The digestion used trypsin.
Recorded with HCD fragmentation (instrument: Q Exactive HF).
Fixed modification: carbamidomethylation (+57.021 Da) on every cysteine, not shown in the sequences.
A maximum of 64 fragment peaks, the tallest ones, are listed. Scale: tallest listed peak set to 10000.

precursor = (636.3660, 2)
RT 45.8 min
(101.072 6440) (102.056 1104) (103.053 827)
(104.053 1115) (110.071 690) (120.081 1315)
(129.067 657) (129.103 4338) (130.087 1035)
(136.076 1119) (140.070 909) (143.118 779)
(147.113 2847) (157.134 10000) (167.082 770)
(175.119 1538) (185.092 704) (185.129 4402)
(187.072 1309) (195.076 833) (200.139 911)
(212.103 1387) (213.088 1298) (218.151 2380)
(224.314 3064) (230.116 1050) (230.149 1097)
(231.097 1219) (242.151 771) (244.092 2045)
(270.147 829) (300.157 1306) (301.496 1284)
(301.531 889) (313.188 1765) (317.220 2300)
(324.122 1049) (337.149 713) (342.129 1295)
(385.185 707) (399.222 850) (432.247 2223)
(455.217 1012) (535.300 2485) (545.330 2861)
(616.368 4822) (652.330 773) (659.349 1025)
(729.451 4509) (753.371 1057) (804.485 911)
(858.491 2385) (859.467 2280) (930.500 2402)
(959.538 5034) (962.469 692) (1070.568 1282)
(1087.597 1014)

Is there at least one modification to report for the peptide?
No reportable modification.

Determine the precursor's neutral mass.
A neutral mass of 1270.717 Da follows from (m/z − 1.00728) × 2.

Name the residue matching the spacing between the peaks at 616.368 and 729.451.
The spacing comes out at 113.083. That corresponds to leucine or isoleucine (L/I), residue mass 113.084.

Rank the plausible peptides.
ALQTELALDVAK (very strong, 99%)

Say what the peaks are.
157.134 = a2, 101.072 = immonium Q, 959.538 = y9, 616.368 = y6, 729.451 = y7, 185.129 = b2, 129.103 = y1-H2O, 545.330 = y5, 147.113 = y1, 535.300 = y10-H2O(2+), 858.491 = y8, 218.151 = y2, 317.220 = y3, 432.247 = y4, 313.188 = b3, 300.157 = internal-ALD, 213.088 = internal-TE-H2O, 1070.568 = y10-NH3, 231.097 = internal-TE, 102.056 = immonium E, 130.087 = y1-NH3, 1087.597 = y10, 200.139 = y2-H2O, 399.222 = internal-ALDV, 242.151 = internal-LQ